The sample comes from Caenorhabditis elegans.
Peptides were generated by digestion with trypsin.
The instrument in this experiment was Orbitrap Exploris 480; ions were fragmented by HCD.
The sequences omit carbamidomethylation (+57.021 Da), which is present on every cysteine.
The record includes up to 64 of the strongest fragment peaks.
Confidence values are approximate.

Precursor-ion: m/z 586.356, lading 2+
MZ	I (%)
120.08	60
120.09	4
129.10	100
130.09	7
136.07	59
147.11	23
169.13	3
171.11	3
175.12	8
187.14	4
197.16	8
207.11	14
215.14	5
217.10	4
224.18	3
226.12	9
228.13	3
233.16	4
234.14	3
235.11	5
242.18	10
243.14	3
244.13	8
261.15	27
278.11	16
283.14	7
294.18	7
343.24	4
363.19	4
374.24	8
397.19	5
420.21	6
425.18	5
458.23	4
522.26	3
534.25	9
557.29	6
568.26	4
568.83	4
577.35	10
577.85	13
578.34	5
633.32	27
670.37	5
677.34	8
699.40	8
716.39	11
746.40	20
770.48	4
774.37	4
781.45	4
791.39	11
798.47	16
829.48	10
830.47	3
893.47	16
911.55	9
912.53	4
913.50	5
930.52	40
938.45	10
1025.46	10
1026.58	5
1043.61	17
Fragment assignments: 147.11 y1 +K; 261.15 y2 +N; 374.24 y3 +I; 294.18 y5 2+ +NV; 716.39 y6 +E; 829.48 y7 +L; 930.52 y8 +T; 1043.61 y9 +L; 242.18 b2 +KL; 343.24 b3 +T; 699.40 b6 +LEN; 798.47 b7 +V; 911.55 b8 +I; 129.10 y1-H2O; 130.09 y1-NH3; 243.14 y2-H2O; 244.13 y2-NH3; 913.50 y8-NH3; 1026.58 y9-NH3; 224.18 b2-H2O; 781.45 b7-NH3; 770.48 a7; 577.35 p-H2O 2+; 577.85 p-NH3 2+; 458.23 TLEN internal
Proposed peptide: KLTLENVINK
Conf.: 0.99
Other possibilities: none found
PTMs: none
Elemental formula: C52H94N14O16
Calculated mass: 1170.6972 Da
Bond coverage: 9 of 9
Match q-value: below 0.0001
Organism: Caenorhabditis elegans
Order taken from the database: none